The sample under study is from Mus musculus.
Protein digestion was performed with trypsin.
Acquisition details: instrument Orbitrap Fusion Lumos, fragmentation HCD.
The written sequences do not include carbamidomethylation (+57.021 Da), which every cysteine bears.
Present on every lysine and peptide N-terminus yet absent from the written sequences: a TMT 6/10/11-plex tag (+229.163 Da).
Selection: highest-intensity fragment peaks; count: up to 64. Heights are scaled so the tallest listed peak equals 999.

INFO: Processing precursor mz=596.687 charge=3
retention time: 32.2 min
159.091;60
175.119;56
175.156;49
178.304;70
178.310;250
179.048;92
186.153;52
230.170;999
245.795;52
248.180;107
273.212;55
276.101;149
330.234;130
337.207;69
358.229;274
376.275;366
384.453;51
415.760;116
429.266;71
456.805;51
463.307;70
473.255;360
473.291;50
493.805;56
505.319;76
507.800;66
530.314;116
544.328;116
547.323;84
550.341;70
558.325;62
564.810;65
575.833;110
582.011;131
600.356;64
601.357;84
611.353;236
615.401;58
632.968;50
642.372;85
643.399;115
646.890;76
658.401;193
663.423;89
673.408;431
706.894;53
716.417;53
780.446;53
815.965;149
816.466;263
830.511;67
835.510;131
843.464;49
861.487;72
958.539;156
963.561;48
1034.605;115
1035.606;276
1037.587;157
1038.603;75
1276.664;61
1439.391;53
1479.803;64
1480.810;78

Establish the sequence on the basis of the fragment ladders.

A neutral mass of 1787.039 Da follows from the precursor at m/z 596.687 with charge 3+.

y ladder from the C-terminus, baseline water + proton = 19.018:
y1 376.275: +357.257 = K(+229.16)
y2 505.319: +129.044 = E
y4 673.408: +168.089 = a gap that could be A + P
y6 861.487: +188.079 = a gap that could be G + M, or S + T
y7 958.539: +97.052 = P
What is left from the last y ion to MH+: 829.51 = residues not identified by this step

b ions: N-terminus first, starting mass one proton (1.007):
b1 358.229: +357.222 = Q with the terminal +229.16
b2 473.255: +115.026 = D
b3 830.511: +357.256 = K(+229.16)

Putting the steps together: QDKP(188.079 Da)(168.089 Da)EK. This is not a full sequence.

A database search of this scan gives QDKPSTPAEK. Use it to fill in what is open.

The gap of 188.079 is ST, calculated 188.080.
The gap of 168.089 is PA, calculated 168.090.
Its calculated mass is 1787.040 Da, and the precursor gives 1787.039.

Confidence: very strong, 99%
Ions assigned: [(376.275, "y1"), (505.319, "y2"), (673.408, "y4"), (337.207, "y4++"), (861.487, "y6"), (958.539, "y7"), (658.401, "y8++"), (358.229, "b1"), (473.255, "b2"), (830.511, "b3"), (415.760, "b3++"), (507.800, "b5++"), (558.325, "b6++"), (642.372, "b8++"), (706.894, "b9++"), (330.234, "a1"), (643.399, "int. KPST"), (230.170, "whole tag")]